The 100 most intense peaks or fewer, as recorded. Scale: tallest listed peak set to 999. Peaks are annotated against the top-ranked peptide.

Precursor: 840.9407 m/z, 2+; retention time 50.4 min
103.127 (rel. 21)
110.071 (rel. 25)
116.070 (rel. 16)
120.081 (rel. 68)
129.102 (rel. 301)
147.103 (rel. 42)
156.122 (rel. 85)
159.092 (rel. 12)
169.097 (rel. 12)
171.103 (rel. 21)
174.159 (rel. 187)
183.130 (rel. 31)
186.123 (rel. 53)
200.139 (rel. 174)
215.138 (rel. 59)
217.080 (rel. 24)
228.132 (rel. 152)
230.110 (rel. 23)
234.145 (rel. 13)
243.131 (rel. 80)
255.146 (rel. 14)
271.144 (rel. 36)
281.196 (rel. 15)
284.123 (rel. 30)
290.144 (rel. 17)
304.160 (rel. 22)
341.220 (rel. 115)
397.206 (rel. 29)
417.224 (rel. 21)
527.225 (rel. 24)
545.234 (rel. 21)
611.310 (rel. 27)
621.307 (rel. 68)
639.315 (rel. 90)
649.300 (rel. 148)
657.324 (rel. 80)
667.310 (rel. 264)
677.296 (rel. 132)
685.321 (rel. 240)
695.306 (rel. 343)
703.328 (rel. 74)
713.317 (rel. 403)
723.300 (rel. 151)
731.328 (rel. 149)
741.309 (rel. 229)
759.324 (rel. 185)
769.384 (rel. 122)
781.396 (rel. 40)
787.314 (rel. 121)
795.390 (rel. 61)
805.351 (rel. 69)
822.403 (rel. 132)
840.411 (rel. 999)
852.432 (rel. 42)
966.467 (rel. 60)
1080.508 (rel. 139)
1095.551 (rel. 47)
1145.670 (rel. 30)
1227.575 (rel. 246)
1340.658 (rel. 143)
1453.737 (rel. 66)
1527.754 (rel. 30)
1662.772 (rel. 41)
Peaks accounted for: y2 +ER 304.160; y7 852.432; y8 +N 966.467; y9 +N 1080.508; y10 +F 1227.575; y11 +L 1340.658; y12 +L 1453.737; b2 +NI 228.132; b3 +L 341.220; a2 200.139; imm F 120.081
Matches:
1. NILLFNNNGYTIER | 0.99
Chemical formula: C75H117N21O23
Precursor mass error: +2.2 ppm
Cleavages seen: 7 of 13
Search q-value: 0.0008
Measured neutral mass: 1679.867 Da
Cleavage: one end was not made by the enzyme
Order not fixed by the main ion series: N1-I2, N8-I12, E13-R14

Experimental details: Protease: trypsin.